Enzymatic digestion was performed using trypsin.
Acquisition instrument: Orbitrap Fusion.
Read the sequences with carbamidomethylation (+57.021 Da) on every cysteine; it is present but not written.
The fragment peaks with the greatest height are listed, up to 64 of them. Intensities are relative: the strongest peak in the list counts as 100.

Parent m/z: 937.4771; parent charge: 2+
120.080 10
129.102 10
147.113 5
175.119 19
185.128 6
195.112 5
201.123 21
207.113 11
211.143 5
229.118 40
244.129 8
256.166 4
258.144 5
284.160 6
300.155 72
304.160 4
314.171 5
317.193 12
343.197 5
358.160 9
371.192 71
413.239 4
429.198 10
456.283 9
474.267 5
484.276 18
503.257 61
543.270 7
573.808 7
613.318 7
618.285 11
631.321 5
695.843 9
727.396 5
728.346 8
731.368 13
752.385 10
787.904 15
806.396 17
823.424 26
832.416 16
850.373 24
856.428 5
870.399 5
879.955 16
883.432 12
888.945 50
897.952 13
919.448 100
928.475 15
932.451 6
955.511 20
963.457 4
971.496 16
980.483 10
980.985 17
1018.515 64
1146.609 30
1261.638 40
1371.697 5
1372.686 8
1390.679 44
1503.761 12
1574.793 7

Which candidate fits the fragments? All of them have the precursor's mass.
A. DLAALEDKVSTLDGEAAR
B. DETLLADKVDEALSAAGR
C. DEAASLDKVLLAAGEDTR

A.

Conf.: confident, 99%
Marked peaks:
ion	m/z
y1	175.119
LA internal	185.128
a2	201.123
b2	229.118
DK internal	244.129
LAA internal	256.166
b3	300.155
ALE internal	314.171
y3	317.193
a4	343.197
LED internal	358.160
b4	371.192
ALED internal	429.198
a5	456.283
b5	484.276
y5	503.257
y11^2	573.808
b6	613.318
y6	618.285
y12^2	631.321
y13^2	695.843
b7	728.346
y7	731.368
y14^2	752.385
y15^2	787.904
b16-17^2	806.396
y16^2	823.424
y8	832.416
y9	919.448
precursor-18^2	928.475
b9	955.511
y10	1018.515
y11	1146.609
y12	1261.638
b13	1371.697
y13	1390.679
y14	1503.761
y15	1574.793